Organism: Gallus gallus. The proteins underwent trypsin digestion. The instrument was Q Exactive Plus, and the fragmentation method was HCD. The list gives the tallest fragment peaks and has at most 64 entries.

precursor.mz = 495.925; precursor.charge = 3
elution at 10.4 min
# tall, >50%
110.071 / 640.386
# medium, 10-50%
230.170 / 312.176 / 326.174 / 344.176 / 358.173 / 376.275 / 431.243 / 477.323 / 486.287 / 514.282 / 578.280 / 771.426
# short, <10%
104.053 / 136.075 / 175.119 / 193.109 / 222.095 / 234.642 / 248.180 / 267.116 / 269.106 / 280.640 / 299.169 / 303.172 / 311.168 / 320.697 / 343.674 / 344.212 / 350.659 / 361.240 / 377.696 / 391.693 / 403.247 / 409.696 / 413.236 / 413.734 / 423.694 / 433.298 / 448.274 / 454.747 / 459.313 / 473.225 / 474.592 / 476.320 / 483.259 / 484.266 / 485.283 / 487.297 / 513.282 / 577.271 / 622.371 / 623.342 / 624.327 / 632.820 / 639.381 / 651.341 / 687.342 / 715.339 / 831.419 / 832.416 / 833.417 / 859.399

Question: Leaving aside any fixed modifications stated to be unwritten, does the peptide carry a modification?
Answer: Yes - a TMT 6/10/11-plex tag on the N-terminus, oxidation on M4 and a TMT 6/10/11-plex tag on K9.

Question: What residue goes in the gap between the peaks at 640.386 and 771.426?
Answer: The peaks are 131.040 apart, matching methionine (M) with residue mass 131.040.

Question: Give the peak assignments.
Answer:
104.053 → imm. M
110.071 → imm. H
136.075 → imm. Y
230.170 → cleaved tag
269.106 → internal HM
320.697 → y3(2+)
344.212 → b2
358.173 → b5(2+)
376.275 → y1
403.247 → a3
413.236 → b3-H2O
423.694 → b6(2+)
431.243 → b3
454.747 → y5(2+)
459.313 → y2-H2O
474.592 → precursor-CH4SO(3+)
477.323 → y2
514.282 → b4-CH4SO
578.280 → b4
622.371 → y3-H2O
640.386 → y3
651.341 → b5-CH4SO
687.342 → a5
715.339 → b5
771.426 → y4

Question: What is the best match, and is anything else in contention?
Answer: [+229.1629]-GGSM[+15.9949]HMYTK[+229.1629] (confidence 99%)

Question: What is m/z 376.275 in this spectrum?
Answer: You are looking at y1 at m/z 376.275, which corresponds to the last residue (K), charge 1+.

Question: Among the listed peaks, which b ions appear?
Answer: b2, b3, b4, b5 and b6.

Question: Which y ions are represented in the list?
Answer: y1, y2, y3, y4 and y5.